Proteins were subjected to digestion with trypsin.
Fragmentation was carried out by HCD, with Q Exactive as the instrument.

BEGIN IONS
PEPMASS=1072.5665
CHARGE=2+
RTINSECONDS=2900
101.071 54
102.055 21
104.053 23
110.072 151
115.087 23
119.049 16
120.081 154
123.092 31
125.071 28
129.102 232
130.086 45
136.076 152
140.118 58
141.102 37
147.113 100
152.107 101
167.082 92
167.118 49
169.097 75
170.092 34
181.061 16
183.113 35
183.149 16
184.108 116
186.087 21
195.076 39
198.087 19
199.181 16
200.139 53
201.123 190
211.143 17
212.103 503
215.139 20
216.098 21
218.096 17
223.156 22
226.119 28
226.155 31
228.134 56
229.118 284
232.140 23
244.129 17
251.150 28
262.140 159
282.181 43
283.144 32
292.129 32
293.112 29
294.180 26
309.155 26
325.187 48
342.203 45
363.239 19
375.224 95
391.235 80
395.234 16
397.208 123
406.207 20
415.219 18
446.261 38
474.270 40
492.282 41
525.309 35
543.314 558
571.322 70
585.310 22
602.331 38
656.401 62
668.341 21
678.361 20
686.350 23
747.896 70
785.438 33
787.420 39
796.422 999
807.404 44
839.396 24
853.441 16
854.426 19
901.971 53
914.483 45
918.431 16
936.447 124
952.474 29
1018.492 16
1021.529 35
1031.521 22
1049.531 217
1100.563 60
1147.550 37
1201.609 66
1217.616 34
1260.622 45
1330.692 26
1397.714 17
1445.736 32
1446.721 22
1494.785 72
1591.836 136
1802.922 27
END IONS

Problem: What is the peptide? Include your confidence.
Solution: DLLPNPPK(+68.03)TWEEIPALDK
Chance of being right: 99%

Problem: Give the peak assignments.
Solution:
102.055,immonium E
129.102,y1-H2O
130.086,y1-NH3
141.102,int(PA-CO)
147.113,y1
169.097,int(PA)
183.149,int(LP-CO)
184.108,int(PN-CO)
201.123,a2
211.143,int(LP)
212.103,int(PN)
229.118,b2
244.129,y2-H2O
262.140,y2
282.181,int(IPA)
294.180,int(PK(+68.03))
309.155,int(PNP)
325.187,int(LPN)
342.203,b3
375.224,y3
391.235,int(PPK(+68.03))
397.208,int(PALD)
406.207,int(PNPP)
446.261,y4
492.282,int(PPK(+68.03)T)
543.314,y5
602.331,int(PNPPK(+68.03))
656.401,y6
678.361,int(PPK(+68.03)TW)
747.896,y12^2
785.438,y7
787.420,y13-H2O^2
796.422,y13^2
807.404,int(PPK(+68.03)TWE)
839.396,int(PK(+68.03)TWEE)
853.441,y14^2
901.971,y15^2
914.483,y8
1100.563,y9
1201.609,y10
1494.785,y12
1591.836,y13
1802.922,y15